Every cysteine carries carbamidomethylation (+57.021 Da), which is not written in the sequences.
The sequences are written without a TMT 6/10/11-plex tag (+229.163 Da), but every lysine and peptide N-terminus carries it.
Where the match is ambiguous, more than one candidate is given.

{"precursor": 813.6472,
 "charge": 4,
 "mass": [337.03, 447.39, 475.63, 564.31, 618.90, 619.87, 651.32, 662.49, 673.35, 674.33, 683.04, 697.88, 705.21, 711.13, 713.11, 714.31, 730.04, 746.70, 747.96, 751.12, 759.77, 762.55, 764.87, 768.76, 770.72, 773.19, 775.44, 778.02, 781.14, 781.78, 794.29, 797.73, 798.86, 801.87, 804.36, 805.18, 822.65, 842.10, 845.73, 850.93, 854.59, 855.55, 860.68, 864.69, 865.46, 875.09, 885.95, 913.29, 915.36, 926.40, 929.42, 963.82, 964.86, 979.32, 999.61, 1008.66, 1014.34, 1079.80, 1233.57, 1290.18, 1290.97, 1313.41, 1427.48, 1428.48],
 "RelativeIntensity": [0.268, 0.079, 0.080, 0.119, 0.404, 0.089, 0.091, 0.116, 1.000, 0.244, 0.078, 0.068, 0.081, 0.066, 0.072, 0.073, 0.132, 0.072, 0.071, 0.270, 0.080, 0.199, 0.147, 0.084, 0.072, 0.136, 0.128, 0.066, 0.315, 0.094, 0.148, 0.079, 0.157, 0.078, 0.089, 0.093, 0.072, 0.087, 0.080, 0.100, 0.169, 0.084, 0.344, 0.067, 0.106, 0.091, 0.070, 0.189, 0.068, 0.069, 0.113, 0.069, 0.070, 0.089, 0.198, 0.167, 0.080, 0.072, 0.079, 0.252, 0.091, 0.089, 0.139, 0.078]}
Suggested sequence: none found

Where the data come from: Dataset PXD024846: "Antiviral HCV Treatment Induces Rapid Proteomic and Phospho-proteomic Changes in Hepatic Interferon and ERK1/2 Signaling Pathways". Origin (species): Homo sapiens. Lysates reduced, alkylated, methanol/chloroform precipitated, LysC/trypsin digested, TMT10plex labelled, pooled; Fe-NTA phosphopeptide enrichment; nanoLC C18 Orbitrap, SPS-MS3 (HCD) and a second HCD-MS2 ion-trap analysis. Sample conditions: material: liver biopsy; clinical group: chronic hepatitis C virus infection; treatment: before and after direct-acting antiviral therapy mixed in TMT plex. Tandem mass spectra were obtained on Orbitrap Fusion. Fragment masses are of low resolution, good to about 0.5 m/z.